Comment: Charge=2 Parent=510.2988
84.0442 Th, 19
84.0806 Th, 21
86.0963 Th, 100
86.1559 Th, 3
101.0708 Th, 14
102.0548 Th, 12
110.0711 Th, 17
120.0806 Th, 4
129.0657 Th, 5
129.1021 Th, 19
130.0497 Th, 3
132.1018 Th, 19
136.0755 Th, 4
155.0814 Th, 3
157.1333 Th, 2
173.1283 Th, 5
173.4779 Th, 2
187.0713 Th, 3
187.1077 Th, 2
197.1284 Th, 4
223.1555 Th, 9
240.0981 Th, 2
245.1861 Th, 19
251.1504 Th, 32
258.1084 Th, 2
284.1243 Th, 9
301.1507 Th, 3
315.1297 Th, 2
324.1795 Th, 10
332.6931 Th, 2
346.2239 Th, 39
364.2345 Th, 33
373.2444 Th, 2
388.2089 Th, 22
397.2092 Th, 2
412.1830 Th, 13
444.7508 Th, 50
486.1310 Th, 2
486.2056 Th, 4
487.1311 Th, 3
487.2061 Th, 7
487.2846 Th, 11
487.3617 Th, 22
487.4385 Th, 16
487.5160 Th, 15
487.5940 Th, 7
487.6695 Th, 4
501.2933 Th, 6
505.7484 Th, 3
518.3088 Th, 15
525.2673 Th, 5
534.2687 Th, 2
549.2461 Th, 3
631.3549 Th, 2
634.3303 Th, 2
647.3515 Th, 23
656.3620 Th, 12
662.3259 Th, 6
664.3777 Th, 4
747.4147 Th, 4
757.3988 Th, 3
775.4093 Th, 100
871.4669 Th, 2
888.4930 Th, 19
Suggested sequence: HLLPGEQLL (high, 99%)
Modified residues: none | Molecular formula: C47H78N12O13 | Calculated mass: 1018.5811 Da | Precursor mass error: +1.9 ppm | Species: Homo sapiens | Measured neutral mass: 1018.583 Da | Order not fixed by the main ion series: H1-L2, P4-G5
Peak identities: 132.1018 -> y1; 245.1861 -> y2; 373.2444 -> y3; 656.3620 -> y6; 251.1504 -> b2; 364.2345 -> b3; 518.3088 -> b5; 647.3515 -> b6; 324.1795 -> b6++; 775.4093 -> b7; 388.2089 -> b7++; 888.4930 -> b8; 444.7508 -> b8++; 346.2239 -> b3-H2O; 757.3988 -> b7-H2O; 871.4669 -> b8-NH3; 223.1555 -> a2; 747.4147 -> a7; 501.2933 -> precursor-H2O++; 155.0814 -> internal PG; 187.0713 -> internal GE; 240.0981 -> internal EQ-H2O; 258.1084 -> internal EQ; 284.1243 -> internal PGE; 315.1297 -> internal GEQ; 397.2092 -> internal LPGE; 412.1830 -> internal PGEQ; 525.2673 -> internal PGEQL; 84.0442 -> Imm-E-H2O; 86.0963 -> Imm-L/I; 101.0708 -> Imm-Q; 102.0548 -> Imm-E; 110.0711 -> Imm-H

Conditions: Source species: Homo sapiens. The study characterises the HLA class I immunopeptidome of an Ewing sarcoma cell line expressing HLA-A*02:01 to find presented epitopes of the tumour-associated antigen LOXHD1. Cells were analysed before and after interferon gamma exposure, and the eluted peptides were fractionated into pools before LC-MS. Recorded for this sample: run type: fraction series; strain: SK-N-MC expressing HLA-A*02:01; material: cells; health: Ewing sarcoma; treatment: interferon gamma; dose: 100 IU/mL; time: 24 h; extract: HLA class I peptides (bb7.2 immunoprecipitation); fraction: 5. These are peptides measured without any protease digest. MS2 spectra: HCD, acquired on Orbitrap Fusion.